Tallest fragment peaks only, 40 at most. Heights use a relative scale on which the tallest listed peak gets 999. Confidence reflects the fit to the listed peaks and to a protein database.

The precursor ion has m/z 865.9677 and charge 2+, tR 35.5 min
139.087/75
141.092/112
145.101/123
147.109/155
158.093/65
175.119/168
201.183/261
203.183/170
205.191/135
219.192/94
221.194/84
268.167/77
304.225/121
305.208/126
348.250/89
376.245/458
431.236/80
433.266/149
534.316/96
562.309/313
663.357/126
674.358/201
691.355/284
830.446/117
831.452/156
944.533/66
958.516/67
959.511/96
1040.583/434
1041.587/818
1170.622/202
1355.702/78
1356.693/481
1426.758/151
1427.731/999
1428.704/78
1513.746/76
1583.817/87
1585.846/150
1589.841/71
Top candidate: [+304.2054]-AGEEPLGVGSVAAGGR (confidence 0.99)
Theoretical neutral mass: 1729.9266 Da | Error: -3.3 ppm | Backbone bonds with an ion: 9 of 15 | Stretches of unproven order: P5-L6, G9-V11, A12-G15
Annotation: 175.119: y1 | 431.236: y5 | 674.358: y8 | 830.446: y10 | 1040.583: y12 | 1355.702: y15 | 376.245: b1 | 433.266: b2 | 562.309: b3 | 691.355: b4 | 958.516: b7 | 158.093: y1-17 | 348.250: a1 | 534.316: a3 | 663.357: a4 | 268.167: int. PLG

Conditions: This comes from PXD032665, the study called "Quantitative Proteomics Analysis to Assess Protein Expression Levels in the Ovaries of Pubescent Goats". The sample derives from Capra hircus. Protein digestion was performed with trypsin. Data acquired on Q Exactive HF.